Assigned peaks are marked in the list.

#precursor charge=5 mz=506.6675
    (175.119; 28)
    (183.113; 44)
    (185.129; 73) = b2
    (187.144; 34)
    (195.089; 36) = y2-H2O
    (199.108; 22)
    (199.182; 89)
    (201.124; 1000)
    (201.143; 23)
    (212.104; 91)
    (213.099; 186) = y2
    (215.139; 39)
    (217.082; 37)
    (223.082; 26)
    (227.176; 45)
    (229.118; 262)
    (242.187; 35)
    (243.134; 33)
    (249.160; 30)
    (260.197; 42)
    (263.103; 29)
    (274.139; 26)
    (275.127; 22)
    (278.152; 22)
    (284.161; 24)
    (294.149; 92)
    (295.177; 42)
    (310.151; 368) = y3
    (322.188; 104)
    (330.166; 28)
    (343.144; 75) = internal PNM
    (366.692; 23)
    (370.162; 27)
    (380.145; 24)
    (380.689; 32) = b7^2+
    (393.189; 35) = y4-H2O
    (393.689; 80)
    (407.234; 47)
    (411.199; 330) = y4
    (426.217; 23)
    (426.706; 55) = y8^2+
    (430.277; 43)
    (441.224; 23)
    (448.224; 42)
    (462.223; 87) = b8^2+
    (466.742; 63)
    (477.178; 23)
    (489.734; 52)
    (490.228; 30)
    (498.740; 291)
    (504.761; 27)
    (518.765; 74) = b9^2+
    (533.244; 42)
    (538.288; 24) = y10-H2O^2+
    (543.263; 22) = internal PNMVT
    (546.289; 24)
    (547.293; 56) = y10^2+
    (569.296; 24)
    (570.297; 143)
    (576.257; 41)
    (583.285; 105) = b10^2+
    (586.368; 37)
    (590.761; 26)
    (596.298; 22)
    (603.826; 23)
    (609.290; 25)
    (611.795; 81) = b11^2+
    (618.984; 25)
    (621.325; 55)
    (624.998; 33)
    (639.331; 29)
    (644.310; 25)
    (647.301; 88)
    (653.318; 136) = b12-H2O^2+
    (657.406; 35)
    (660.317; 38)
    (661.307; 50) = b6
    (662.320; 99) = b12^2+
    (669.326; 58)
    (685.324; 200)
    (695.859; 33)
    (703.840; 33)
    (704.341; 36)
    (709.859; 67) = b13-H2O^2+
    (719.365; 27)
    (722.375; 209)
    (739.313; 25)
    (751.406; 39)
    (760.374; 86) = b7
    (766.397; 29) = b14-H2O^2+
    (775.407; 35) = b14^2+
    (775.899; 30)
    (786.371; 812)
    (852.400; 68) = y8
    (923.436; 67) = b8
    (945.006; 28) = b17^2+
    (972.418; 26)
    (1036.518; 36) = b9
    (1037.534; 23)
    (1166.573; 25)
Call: ALSDHHVYLEGTLLKPNMVTPGH, 99%
PTMs: none | Theoretical neutral mass: 2528.2846 Da | Error: +6.5 ppm | Precursor neutral mass: 2528.301 Da | Termini: one end was not made by the enzyme | Order taken from the database: A1-L2, S3-H6, P16-N17, M18-V19, G22-H23

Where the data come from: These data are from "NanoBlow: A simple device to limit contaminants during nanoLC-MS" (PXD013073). The sample derives from Mus musculus. The study tests a simple gas-curtain device (NanoBlow) that keeps contaminant ions out of the mass spectrometer inlet during nanoLC-MS. A mouse brain tryptic digest was injected repeatedly at two peptide loads to follow contaminant build-up and peptide identifications over many injections. Conditions of this sample: material: brain tryptic digest; dose: 100 ng peptide injected. The peptides come from proteins digested with trypsin. The instrument was Q Exactive, and the fragmentation method was HCD.